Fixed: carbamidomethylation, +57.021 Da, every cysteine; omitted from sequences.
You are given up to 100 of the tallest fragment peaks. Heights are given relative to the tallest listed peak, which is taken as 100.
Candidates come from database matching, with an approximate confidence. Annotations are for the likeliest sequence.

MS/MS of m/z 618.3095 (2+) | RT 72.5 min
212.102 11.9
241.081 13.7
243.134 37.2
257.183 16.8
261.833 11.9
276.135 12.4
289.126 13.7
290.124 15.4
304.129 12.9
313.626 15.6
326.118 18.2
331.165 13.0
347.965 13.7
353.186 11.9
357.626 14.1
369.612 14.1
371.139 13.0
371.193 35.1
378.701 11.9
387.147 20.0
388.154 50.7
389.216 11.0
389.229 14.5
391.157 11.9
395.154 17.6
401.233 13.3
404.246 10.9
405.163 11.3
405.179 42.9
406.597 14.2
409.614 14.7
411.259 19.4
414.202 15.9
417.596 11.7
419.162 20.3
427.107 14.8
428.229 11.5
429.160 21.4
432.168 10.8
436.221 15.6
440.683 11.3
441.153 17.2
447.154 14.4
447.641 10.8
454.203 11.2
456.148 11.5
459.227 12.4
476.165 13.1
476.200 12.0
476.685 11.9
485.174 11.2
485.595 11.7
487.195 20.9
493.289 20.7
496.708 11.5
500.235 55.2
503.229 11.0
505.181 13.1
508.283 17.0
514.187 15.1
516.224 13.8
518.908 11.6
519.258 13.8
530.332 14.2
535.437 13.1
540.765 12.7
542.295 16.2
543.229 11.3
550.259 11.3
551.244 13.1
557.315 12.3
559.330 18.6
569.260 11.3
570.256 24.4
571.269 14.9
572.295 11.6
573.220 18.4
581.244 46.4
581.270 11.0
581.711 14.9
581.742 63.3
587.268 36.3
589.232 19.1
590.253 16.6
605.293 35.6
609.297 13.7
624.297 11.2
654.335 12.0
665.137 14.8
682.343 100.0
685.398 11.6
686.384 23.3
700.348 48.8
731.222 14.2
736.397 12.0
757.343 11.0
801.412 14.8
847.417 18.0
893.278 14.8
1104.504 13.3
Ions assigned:
mz,ion
682.343,b7-18
500.235,b5
700.348,b7
405.179,internal FQE
243.134,y2-18
587.268,b6
371.193,y3-18
686.384,internal PLSLFQ
387.147,b4
411.259,internal PLSL
847.417,b8
609.297,precursor-18^2
1104.504,b10
736.397,y6
569.260,b6-18
389.216,internal LFQ
Plausible peptides:
* SSDPLSLFQEL	99%
Modifications: none | Molecular formula: C55H86N12O20 | Monoisotopic mass: 1234.6081 Da | Mass error: -3.0 ppm | Bonds covered: 6 of 10 | From protein: Probable helicase with zinc finger domain (HELZ, P42694) | Location: 1916-1926 | Taxon: Homo sapiens | Neutral mass: 1234.604 Da

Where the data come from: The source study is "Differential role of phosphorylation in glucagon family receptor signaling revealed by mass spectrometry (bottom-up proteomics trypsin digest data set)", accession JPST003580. This sample is of Homo sapiens origin. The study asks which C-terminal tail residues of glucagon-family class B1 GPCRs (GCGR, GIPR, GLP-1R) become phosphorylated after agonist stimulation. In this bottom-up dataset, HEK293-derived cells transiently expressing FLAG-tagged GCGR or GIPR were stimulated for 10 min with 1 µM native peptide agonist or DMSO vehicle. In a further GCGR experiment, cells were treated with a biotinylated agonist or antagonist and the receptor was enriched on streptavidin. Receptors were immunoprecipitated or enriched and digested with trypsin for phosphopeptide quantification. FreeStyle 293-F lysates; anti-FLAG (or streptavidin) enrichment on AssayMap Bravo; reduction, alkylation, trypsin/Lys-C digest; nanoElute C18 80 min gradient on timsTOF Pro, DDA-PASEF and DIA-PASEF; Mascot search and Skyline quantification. The sample was digested using trypsin.